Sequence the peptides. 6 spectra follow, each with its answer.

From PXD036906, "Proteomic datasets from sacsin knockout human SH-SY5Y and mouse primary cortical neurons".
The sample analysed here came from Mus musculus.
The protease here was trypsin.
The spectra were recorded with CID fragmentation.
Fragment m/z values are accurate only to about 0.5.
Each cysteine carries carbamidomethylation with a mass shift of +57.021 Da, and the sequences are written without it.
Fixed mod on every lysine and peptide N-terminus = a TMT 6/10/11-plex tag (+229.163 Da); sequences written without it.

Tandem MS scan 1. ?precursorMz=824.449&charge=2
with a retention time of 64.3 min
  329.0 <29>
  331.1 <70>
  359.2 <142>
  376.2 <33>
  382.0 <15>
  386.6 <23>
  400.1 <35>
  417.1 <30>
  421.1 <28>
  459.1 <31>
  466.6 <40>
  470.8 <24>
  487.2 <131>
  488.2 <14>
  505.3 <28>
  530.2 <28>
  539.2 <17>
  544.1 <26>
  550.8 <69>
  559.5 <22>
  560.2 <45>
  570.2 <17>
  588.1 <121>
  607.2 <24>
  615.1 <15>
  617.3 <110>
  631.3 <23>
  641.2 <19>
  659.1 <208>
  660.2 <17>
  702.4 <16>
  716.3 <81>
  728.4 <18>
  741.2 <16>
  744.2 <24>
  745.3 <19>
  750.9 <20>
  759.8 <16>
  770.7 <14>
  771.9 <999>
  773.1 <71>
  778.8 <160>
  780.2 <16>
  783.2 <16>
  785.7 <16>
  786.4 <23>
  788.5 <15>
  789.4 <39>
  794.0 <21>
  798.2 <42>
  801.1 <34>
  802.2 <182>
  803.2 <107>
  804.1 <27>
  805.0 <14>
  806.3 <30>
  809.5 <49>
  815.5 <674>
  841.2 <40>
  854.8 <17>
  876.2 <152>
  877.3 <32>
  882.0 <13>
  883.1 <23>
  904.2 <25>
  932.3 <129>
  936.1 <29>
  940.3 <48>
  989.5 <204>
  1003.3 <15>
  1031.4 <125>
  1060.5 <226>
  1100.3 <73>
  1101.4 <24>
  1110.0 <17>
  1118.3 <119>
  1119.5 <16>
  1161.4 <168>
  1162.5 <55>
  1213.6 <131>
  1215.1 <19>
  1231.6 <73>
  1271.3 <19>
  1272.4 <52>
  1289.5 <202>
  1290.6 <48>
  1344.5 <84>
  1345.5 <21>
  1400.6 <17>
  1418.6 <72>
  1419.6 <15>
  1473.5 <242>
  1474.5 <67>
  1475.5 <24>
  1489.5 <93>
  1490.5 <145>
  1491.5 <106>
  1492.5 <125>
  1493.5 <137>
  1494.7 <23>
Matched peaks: 417.1 -> y3 +LER | 530.2 -> y4 +I | 617.3 -> y5 +S | 716.3 -> y6 +V | 876.2 -> y7 +C | 989.5 -> y8 +L | 1060.5 -> y9 +A | 1161.4 -> y10 +T | 1289.5 -> y11 +Q | 359.2 -> b1 +E | 487.2 -> b2 +Q | 588.1 -> b3 +T | 659.1 -> b4 +A | 932.3 -> b6 +LC | 1031.4 -> b7 +V | 1118.3 -> b8 +S | 1231.6 -> b9 +I | 1344.5 -> b10 +L | 1473.5 -> b11 +E | 400.1 -> y3-NH3 | 1100.3 -> b8-H2O | 1213.6 -> b9-H2O | 331.1 -> a1 | 459.1 -> a2 | 560.2 -> a3 | 631.3 -> a4 | 744.2 -> a5 | 815.5 -> precursor-H2O++ | 488.2 -> b2 M+1 | 660.2 -> b4 M+1 | 877.3 -> y7 M+1 | 1119.5 -> b8 M+1 | 1162.5 -> y10 M+1 | 1290.6 -> y11 M+1 | 1345.5 -> b10 M+1 | 1474.5 -> b11 M+1
Assignment: EQTALCVSILER (confident)
Formula: C67[13C]4H123N18[15N]O23S | Monoisotopic mass: 1646.8864 Da | Observed mass: 1646.883 Da

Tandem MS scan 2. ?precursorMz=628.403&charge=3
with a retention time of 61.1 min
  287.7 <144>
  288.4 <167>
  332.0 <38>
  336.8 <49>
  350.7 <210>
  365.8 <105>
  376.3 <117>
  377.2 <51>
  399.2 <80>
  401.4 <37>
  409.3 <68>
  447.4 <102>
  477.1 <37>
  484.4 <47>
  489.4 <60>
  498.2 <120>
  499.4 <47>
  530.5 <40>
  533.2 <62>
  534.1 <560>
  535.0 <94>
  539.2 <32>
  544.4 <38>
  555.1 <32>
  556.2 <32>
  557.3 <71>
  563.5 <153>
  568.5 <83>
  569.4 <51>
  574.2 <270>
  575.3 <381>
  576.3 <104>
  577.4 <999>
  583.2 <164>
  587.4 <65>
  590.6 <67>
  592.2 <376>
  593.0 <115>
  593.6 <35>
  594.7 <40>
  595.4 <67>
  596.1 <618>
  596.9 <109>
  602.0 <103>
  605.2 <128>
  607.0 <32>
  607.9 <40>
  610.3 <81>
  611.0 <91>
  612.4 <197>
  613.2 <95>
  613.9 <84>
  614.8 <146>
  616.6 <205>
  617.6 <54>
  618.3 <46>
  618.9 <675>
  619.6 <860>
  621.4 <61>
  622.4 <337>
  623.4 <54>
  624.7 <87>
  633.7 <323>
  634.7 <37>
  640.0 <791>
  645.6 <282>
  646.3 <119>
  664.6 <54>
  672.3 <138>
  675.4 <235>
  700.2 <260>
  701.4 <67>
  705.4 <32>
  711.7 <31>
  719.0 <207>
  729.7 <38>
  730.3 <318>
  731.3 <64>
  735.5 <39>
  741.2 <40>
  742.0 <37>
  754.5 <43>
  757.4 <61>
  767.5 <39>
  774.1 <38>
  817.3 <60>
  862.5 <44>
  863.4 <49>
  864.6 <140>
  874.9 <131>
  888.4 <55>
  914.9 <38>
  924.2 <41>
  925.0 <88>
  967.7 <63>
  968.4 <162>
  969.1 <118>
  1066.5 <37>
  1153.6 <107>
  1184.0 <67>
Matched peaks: 376.3 -> y1 +K | 534.1 -> y3 +SA | 730.3 -> y5 +PV | 365.8 -> y5++ | 817.3 -> y6 +S | 409.3 -> y6++ | 888.4 -> y7 +A | 592.2 -> y10++ +PPT | 587.4 -> b1 +K | 700.2 -> b2 +L | 350.7 -> b2++ | 399.2 -> b3++ +P | 498.2 -> b5++ +PT | 1066.5 -> b6 +A | 1153.6 -> b7 +S | 577.4 -> b7++ | 675.4 -> b9++ +PV | 719.0 -> b10++ +S | 754.5 -> b11++ +A | 640.0 -> y11-H2O++ | 568.5 -> b7-H2O++ | 672.3 -> a2 | 622.4 -> precursor-H2O+++ | 535.0 -> y3 M+1 | 701.4 -> b2 M+1 | 731.3 -> y5 M+1
Assignment: KLPPTASPVSAK (confident)
Formula: C78[13C]12H154N17[15N]3O22 | Monoisotopic mass: 1882.1860 Da | Observed mass: 1882.187 Da

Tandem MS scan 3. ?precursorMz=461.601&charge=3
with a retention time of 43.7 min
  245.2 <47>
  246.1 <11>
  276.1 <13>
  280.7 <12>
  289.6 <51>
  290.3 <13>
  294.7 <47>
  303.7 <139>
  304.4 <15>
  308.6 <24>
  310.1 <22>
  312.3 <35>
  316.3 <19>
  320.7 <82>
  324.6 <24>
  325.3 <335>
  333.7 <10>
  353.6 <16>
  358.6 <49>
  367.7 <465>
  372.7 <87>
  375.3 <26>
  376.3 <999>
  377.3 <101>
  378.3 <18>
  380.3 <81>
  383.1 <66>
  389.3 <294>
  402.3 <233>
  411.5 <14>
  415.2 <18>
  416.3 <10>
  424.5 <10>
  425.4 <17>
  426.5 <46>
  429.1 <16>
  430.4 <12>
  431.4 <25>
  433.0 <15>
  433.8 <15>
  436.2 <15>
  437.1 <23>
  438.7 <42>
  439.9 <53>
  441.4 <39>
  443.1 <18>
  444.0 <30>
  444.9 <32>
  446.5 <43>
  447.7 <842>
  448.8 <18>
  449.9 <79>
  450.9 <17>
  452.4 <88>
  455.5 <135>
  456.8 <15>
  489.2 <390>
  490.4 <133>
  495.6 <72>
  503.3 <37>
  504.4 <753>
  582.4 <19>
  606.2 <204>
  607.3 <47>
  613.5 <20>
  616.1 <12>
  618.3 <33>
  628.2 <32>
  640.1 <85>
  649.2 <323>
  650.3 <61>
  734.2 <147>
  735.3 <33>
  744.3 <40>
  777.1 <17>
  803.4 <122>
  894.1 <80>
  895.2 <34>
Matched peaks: 376.3 -> y1 +K | 489.2 -> y2 +L | 649.2 -> y3 +C | 325.3 -> y3++ | 389.3 -> y4++ +Q | 606.2 -> b3 +QTF | 303.7 -> b3++ | 734.2 -> b4 +Q | 367.7 -> b4++ | 894.1 -> b5 +C | 447.7 -> b5++ | 504.4 -> b6++ +L | 455.5 -> precursor-H2O+++ | 377.3 -> y1 M+1 | 490.4 -> y2 M+1 | 607.3 -> b3 M+1 | 650.3 -> y3 M+1 | 735.3 -> b4 M+1 | 895.2 -> b5 M+1
Assignment: QTFQCLK (confident)
Formula: C56[13C]8H105N13[15N]2O16S | Monoisotopic mass: 1381.7794 Da | Observed mass: 1381.781 Da

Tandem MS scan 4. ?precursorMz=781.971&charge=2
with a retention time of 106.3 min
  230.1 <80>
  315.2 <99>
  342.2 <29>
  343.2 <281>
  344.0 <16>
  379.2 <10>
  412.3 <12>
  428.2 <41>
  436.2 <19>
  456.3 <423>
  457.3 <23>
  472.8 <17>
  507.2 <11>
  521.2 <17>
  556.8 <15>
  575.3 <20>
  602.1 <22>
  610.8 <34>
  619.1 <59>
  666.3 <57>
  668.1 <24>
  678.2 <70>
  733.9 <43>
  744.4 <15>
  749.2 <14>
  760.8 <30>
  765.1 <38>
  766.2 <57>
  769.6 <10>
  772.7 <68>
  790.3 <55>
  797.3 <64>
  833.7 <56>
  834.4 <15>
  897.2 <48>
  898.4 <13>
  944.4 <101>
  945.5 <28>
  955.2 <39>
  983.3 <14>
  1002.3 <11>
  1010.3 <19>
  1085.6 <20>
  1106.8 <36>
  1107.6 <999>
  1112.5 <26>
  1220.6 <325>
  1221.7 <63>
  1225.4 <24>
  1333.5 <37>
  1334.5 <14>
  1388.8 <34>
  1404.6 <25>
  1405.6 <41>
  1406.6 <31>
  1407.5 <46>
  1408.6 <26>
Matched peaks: 619.1 -> y5 | 766.2 -> y6 +F | 897.2 -> y7 +M | 1107.6 -> y9 +PI | 1220.6 -> y10 +L | 610.8 -> y10++ | 343.2 -> b1 +I | 456.3 -> b2 +L | 666.3 -> b4 +PI | 797.3 -> b5 +M | 944.4 -> b6 +F | 1112.5 -> b8 +PA | 1388.8 -> b10 +LY | 602.1 -> y5-NH3 | 315.2 -> a1 | 428.2 -> a2 | 772.7 -> precursor-H2O++ | 457.3 -> b2 M+1 | 898.4 -> y7 M+1 | 945.5 -> b6 M+1 | 1221.7 -> y10 M+1
Assignment: ILPIMFPALYR (confident)
Formula: C74[13C]4H124N15[15N]O15S | Monoisotopic mass: 1561.9257 Da | Observed mass: 1561.927 Da

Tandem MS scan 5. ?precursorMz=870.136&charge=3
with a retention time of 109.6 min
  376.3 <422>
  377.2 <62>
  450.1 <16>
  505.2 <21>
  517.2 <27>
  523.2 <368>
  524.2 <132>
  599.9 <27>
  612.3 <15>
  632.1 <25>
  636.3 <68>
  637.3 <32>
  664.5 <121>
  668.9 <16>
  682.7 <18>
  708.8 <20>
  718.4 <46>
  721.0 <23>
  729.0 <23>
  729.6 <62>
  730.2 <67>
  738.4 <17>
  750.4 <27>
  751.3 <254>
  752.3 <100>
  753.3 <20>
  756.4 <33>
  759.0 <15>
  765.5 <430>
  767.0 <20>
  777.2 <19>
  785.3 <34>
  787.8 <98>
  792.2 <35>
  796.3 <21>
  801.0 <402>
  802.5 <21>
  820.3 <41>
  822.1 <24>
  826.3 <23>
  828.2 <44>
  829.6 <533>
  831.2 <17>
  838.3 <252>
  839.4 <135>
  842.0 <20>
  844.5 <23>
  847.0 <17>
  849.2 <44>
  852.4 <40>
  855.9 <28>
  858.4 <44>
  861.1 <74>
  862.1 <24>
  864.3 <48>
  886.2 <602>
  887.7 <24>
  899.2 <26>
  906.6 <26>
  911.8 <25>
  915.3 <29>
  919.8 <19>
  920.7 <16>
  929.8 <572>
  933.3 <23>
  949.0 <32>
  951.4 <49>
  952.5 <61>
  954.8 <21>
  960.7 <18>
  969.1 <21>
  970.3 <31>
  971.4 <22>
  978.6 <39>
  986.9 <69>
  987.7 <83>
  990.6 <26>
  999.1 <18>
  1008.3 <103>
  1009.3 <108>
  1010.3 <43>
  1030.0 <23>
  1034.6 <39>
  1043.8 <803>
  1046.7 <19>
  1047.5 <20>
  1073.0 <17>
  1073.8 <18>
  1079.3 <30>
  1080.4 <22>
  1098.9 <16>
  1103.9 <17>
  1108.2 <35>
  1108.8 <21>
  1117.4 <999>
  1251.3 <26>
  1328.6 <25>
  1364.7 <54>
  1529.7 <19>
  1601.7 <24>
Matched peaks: 376.3 -> y1 +K | 523.2 -> y2 +F | 636.3 -> y3 +I | 751.3 -> y4 +D | 838.3 -> y5 +S | 951.4 -> y6 +L | 1008.3 -> y7 +G | 517.2 -> b3 +TSV | 828.2 -> b6 +DPV | 970.3 -> b8 +AA | 599.9 -> b10++ +DL | 664.5 -> b11++ +E | 1529.7 -> b13 +MA | 765.5 -> b13++ | 801.0 -> b14++ +A | 829.6 -> b15++ +G | 886.2 -> b16++ +L | 929.8 -> b17++ +S | 986.9 -> b18++ +D | 1043.8 -> b19++ +I | 1117.4 -> b20++ +F | 952.5 -> b8-H2O | 377.2 -> y1 M+1 | 524.2 -> y2 M+1 | 637.3 -> y3 M+1 | 752.3 -> y4 M+1 | 839.4 -> y5 M+1 | 971.4 -> b8 M+1
Assignment: TSVDPVAADLEMAAGLSDIFK (confident)
Formula: C110[13C]8H192N24[15N]2O37S | Monoisotopic mass: 2607.3872 Da | Observed mass: 2607.386 Da

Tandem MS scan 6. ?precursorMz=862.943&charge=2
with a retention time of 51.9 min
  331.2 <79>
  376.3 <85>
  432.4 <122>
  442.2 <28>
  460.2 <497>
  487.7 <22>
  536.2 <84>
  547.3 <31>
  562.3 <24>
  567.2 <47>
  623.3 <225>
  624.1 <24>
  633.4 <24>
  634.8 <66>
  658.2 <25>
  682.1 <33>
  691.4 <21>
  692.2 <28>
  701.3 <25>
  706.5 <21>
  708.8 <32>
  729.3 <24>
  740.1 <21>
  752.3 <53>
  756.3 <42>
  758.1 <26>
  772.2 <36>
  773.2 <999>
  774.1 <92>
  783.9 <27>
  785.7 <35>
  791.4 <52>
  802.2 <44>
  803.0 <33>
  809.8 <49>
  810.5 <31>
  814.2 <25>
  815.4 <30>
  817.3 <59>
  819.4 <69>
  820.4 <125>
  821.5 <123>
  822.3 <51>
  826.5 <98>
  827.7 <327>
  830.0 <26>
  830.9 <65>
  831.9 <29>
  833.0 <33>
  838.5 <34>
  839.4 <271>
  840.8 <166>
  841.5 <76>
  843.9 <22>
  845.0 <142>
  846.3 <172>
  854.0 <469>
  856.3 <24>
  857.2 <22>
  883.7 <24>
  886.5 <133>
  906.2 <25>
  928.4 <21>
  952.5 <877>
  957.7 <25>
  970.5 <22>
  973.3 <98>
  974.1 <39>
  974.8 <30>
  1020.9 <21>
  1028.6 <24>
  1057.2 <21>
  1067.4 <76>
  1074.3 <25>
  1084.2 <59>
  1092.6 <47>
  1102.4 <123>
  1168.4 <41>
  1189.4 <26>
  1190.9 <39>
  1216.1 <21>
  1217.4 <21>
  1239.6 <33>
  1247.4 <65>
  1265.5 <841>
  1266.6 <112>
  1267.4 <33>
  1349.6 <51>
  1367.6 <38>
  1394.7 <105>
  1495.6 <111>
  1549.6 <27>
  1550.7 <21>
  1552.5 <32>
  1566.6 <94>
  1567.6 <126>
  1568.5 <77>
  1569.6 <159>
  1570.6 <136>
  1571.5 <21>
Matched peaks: 376.3 -> y1 +K | 536.2 -> y2 +C | 623.3 -> y3 +S | 752.3 -> y4 +E | 839.4 -> y5 +S | 952.5 -> y6 +I | 1067.4 -> y7 +D | 1265.5 -> y9 +PT | 1394.7 -> y10 +E | 331.2 -> b1 +T | 460.2 -> b2 +E | 658.2 -> b4 +PT | 773.2 -> b5 +D | 886.5 -> b6 +I | 1102.4 -> b8 +SE | 1349.6 -> b10 +SC | 442.2 -> b2-H2O | 432.4 -> a2 | 854.0 -> precursor-H2O++ | 774.1 -> b5 M+1 | 1266.6 -> y9 M+1
Assignment: TEPTDISESCK (confident)
Formula: C66[13C]8H123N15[15N]2O27S | Monoisotopic mass: 1723.8704 Da | Observed mass: 1723.871 Da